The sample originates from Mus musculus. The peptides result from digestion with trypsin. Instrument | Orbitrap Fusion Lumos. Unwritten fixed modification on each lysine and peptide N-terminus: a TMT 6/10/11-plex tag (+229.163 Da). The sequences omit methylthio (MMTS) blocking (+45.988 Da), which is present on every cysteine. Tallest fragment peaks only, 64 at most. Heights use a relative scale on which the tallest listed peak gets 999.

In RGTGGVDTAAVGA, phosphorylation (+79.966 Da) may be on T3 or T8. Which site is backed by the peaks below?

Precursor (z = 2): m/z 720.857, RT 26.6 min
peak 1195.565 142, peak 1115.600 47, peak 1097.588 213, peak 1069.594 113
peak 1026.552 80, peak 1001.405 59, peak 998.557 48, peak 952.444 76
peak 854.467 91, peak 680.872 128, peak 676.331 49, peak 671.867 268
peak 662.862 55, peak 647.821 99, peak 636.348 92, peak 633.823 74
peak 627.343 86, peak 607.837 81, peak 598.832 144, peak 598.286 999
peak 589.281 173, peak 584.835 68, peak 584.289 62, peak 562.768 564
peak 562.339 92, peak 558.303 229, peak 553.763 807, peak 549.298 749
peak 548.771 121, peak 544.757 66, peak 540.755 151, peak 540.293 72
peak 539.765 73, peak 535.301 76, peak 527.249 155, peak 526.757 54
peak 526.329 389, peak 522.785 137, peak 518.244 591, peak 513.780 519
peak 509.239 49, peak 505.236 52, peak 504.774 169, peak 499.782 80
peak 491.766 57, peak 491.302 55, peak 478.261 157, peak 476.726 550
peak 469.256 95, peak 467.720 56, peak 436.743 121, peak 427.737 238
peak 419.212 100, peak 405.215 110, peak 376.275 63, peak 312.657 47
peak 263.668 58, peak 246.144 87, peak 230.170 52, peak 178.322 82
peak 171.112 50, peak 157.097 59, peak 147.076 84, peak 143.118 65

The signal assigned to b6++ at 419.212, b7++ at 476.726 and b7+ at 952.444 is compatible with T3 and not with T8. The position is T3, as in RGT[Phospho]GGVDTAAVGA.

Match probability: 0.99
Peak identities: 147.08 y2+ +GA, 246.14 y3+ +V, 419.21 b6++, 952.44 b7+ +D, 476.73 b7++, 527.25 b8++ +T, 562.77 b9++ +A, 1195.57 b10+ +A, 598.29 b10++, 647.82 b11++ +V, 676.33 b12++ +G, 526.33 b3-H3PO4+, 854.47 b7-H3PO4+, 427.74 b7-H3PO4++, 467.72 b7-H2O++, 478.26 b8-H3PO4++, 518.24 b8-H2O++, 1026.55 b9-H3PO4+, 513.78 b9-H3PO4++, 553.76 b9-H2O++, 1097.59 b10-H3PO4+, 549.30 b10-H3PO4++, 589.28 b10-H2O++, 598.83 b11-H3PO4++, 627.34 b12-H3PO4++, 671.87 parent-H3PO4++, 143.12 internal-AV-CO, 157.10 internal-GV, 171.11 internal-AV, 230.17 intact tag